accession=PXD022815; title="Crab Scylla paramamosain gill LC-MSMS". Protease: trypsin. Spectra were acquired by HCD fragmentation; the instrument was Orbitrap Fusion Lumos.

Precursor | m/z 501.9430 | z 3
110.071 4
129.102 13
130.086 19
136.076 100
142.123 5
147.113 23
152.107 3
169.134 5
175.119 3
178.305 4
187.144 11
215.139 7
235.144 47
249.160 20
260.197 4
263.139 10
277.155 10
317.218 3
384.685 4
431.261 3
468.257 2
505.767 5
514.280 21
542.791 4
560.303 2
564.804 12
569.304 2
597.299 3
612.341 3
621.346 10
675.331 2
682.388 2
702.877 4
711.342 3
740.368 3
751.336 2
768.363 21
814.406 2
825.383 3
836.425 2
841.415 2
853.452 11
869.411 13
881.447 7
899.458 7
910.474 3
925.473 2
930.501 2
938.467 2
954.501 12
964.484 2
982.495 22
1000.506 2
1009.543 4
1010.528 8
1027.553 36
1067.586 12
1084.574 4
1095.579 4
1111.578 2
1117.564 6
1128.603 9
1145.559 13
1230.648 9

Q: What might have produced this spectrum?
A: VYLTPVRDENGIK (confidence 99%)

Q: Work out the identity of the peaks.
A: y1-H2O+ = 129.102; y1-NH3+ = 130.086; immonium Y = 136.076; y1+ = 147.113; internal LT-CO = 187.144; internal LT = 215.139; a2+ = 235.144; internal YL-CO = 249.160; y2+ = 260.197; b2+ = 263.139; internal YL = 277.155; y3+ = 317.218; y4+ = 431.261; internal PVRD = 468.257; y9-NH3++ = 505.767; y9++ = 514.280; y5+ = 560.303; y10++ = 564.804; internal PVRDE = 597.299; y11-H2O++ = 612.341; y11++ = 621.346; y6+ = 675.331; y12++ = 702.877; internal PVRDEN = 711.342; y7-NH3+ = 814.406; y8+ = 930.501; y9-H2O+ = 1009.543; y9-NH3+ = 1010.528; y9+ = 1027.553; y10-NH3+ = 1111.578; y10+ = 1128.603

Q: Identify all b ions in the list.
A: b2.

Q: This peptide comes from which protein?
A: Hemocyanin subunit 3 (A0A0U1ZX76), residues 498 to 510; number of other genes with the same peptide: 1.

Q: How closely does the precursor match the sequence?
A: With a calculated m/z of 501.9437, the error comes to -1.4 ppm.

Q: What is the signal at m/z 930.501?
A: The peak at m/z 930.501 is y8+: the last 8 residues (VRDENGIK), charge 1+.